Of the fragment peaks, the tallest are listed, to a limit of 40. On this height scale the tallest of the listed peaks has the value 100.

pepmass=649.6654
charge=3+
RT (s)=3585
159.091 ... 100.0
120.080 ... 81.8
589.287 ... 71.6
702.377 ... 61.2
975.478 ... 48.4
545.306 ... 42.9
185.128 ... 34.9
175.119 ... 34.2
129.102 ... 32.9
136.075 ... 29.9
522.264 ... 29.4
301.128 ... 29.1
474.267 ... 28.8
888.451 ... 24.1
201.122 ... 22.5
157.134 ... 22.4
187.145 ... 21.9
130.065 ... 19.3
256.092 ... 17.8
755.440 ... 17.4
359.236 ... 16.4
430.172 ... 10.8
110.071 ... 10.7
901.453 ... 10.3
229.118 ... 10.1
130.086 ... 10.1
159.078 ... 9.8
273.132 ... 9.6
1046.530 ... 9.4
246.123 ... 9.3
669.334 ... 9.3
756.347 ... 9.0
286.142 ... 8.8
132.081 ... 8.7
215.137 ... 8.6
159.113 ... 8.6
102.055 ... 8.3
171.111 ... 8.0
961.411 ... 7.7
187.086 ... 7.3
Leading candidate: IATTTVENAASWIDDALR (confidence 0.99)
Formula: C84H135N23O30; Backbone bonds with an ion: 9 of 17; Measured neutral mass: 1945.974 Da; Residues whose order the peaks leave open: I1-A2, T3-A9, A16-L17
Annotated peaks:
175.119  y1+
359.236  y3+
474.267  y4+
589.287  y5+
702.377  y6+
888.451  y7+
975.478  y8+
1046.530  y9+
185.128  b2+
901.453  b9+
286.142  y5-H2O++
157.134  a2+
201.122  int(TV)
229.118  int(VE)
102.055  Imm-E
159.091  Imm-W

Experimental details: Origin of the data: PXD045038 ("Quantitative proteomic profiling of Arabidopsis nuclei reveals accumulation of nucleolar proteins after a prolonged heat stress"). The biological material was derived from Arabidopsis thaliana. Peptides were generated by digestion with trypsin. The data come from Q Exactive Plus.